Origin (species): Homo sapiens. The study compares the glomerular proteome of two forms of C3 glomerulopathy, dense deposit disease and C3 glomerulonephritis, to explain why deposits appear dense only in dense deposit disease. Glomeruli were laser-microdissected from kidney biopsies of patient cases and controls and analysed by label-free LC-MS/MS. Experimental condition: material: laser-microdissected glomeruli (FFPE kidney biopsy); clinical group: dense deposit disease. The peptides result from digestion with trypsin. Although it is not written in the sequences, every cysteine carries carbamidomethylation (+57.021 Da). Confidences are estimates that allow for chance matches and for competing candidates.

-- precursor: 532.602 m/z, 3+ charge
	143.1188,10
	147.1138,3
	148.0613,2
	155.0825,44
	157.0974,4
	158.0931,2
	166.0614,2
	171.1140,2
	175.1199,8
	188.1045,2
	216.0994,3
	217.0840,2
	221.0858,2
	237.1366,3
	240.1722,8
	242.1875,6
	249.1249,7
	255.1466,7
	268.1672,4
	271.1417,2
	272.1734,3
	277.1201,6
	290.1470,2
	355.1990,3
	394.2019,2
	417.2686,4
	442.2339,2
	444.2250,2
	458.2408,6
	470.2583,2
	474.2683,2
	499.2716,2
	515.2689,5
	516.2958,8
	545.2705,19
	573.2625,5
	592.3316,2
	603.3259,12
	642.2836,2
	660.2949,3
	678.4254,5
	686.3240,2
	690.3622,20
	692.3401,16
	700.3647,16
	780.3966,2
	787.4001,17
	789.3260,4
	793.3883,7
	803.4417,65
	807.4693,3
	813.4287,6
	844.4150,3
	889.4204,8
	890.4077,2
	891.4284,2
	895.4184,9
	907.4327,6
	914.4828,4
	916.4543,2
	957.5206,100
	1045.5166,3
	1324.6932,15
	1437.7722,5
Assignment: RGETESEEFEK[+14.0157]LK
Posterior probability: 30%
Next best: RGETESEEFE[+14.0157]KLK, probability 5%; other, probability 65%
The fragments leave the site open.
Precursor neutral mass: 1594.784 Da
Ions assigned under the best match:
	143.1188,10 <?>
	147.1138,3 <y1>
	148.0613,2 <?>
	155.0825,44 <?>
	157.0974,4 <?>
	158.0931,2 <?>
	166.0614,2 <?>
	171.1140,2 <?>
	175.1199,8 <?>
	188.1045,2 <?>
	216.0994,3 <?>
	217.0840,2 <?>
	221.0858,2 <?>
	237.1366,3 <?>
	240.1722,8 <?>
	242.1875,6 <y2-18>
	249.1249,7 <?>
	255.1466,7 <?>
	268.1672,4 <?>
	271.1417,2 <?>
	272.1734,3 <?>
	277.1201,6 <?>
	290.1470,2 <?>
	355.1990,3 <?>
	394.2019,2 <?>
	417.2686,4 <?>
	442.2339,2 <?>
	444.2250,2 <b4>
	458.2408,6 <?>
	470.2583,2 <?>
	474.2683,2 <?>
	499.2716,2 <?>
	515.2689,5 <?>
	516.2958,8 <?>
	545.2705,19 <a5>
	573.2625,5 <b5>
	592.3316,2 <?>
	603.3259,12 <?>
	642.2836,2 <b6-18>
	660.2949,3 <b6>
	678.4254,5 <y5>
	686.3240,2 <?>
	690.3622,20 <?>
	692.3401,16 <?>
	700.3647,16 <?>
	780.3966,2 <?>
	787.4001,17 <?>
	789.3260,4 <b7>
	793.3883,7 <?>
	803.4417,65 <?>
	807.4693,3 <y6>
	813.4287,6 <?>
	844.4150,3 <?>
	889.4204,8 <?>
	890.4077,2 <?>
	891.4284,2 <?>
	895.4184,9 <?>
	907.4327,6 <?>
	914.4828,4 <?>
	916.4543,2 <?>
	957.5206,100 <?>
	1045.5166,3 <?>
	1324.6932,15 <?>
	1437.7722,5 <?>